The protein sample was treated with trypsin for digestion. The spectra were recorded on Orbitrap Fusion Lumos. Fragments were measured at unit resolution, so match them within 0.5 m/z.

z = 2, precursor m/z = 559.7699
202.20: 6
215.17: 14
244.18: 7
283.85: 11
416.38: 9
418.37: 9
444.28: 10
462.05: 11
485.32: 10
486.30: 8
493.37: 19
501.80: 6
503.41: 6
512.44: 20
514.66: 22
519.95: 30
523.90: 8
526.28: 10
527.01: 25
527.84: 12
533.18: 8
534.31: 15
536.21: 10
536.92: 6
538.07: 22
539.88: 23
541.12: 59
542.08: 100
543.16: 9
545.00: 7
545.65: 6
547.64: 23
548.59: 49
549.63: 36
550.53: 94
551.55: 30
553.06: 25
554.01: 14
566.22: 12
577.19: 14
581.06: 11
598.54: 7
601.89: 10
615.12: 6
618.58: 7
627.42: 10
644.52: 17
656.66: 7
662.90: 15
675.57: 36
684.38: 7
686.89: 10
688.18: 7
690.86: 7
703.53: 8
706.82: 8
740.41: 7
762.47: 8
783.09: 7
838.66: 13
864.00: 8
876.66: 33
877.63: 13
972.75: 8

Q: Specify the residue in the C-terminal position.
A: Lysine (K)

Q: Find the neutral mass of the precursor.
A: The value is 1117.525 Da, the product of (m/z − 1.00728) and 2.

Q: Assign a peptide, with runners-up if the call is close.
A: IENSGSDPATK, probability 99%

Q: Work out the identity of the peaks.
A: 416.38 is y4; 675.57 is y7; 762.47 is y8; 876.66 is y9; 503.41 is y10^2; 444.28 is b4; 703.53 is b7; 215.17 is a2; 550.53 is p-H2O^2; 877.63 is y9 isotope

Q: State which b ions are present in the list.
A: b4 and b7.

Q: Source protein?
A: Dolichyl-diphosphooligosaccharide--protein glycosyltransferase subunit 1 (SELMODRAFT_186434, D8T8K0), residues 50 to 60 (not unique: other genes encoding it, 1).